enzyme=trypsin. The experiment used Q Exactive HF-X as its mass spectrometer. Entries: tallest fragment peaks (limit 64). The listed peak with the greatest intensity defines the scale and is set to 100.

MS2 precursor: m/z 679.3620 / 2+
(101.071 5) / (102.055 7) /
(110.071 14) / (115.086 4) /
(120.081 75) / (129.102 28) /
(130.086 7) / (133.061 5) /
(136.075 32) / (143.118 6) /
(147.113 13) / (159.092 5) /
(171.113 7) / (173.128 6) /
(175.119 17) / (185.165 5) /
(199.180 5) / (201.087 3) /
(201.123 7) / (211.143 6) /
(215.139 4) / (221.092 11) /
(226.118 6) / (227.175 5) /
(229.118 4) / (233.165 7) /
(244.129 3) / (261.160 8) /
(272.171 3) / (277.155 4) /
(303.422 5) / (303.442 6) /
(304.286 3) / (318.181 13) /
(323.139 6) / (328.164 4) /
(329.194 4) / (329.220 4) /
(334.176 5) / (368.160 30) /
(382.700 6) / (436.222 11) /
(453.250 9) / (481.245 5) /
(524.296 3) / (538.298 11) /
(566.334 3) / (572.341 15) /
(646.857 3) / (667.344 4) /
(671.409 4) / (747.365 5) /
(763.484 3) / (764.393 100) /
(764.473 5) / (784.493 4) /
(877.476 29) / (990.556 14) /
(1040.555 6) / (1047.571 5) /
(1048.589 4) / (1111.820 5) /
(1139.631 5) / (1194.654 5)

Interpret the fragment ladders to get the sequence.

Charge 2+ and m/z 679.3620 put the neutral mass of the precursor at 1356.709 Da.

y series from the C-terminal end, starting value H2O + H+ (19.018):
y1 175.119: +156.101 = R
y? 538.298: +363.179 = an unresolved gap
y? 667.344: +129.046 = E
y? 764.393: +97.049 = P
y? 877.476: +113.083 = L/I
y? 990.556: +113.080 = L/I
y? 1194.654: +204.098 = a gap that could be F + G
End of the y ladder to MH+: 163.06 = Y

b series, read from the N-terminus, starting from a proton (1.007):
b2 221.092: +220.085 = a gap that could be G + Y
b3 368.160: +147.068 = F
b4 481.245: +113.085 = L/I

The complement of y 1194.654 lies 57.02 from b 221.092: G

Putting the steps together: YGFLLPE[363.179]R. This is not a full sequence. L = Leu or Ile.

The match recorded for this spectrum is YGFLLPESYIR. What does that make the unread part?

The gap of 363.179 is SYI, calculated 363.179.
The whole peptide comes to 1356.708 Da, against 1356.709 measured.

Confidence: 0.99
Identified fragments:
ion	m/z
y1	175.119
y4	538.298
y5	667.344
y5++	334.176
y6	764.393
y6++	382.700
y7	877.476
y8	990.556
y10	1194.654
b2	221.092
b3	368.160
b4	481.245
y6-NH3	747.365
a4	453.250
internal LL-CO	199.180
internal LP	211.143
internal LL	227.175
internal FL-CO	233.165
internal FL	261.160
internal YI	277.155
internal GFL	318.181
Imm-E	102.055
Imm-F	120.081
Imm-Y	136.075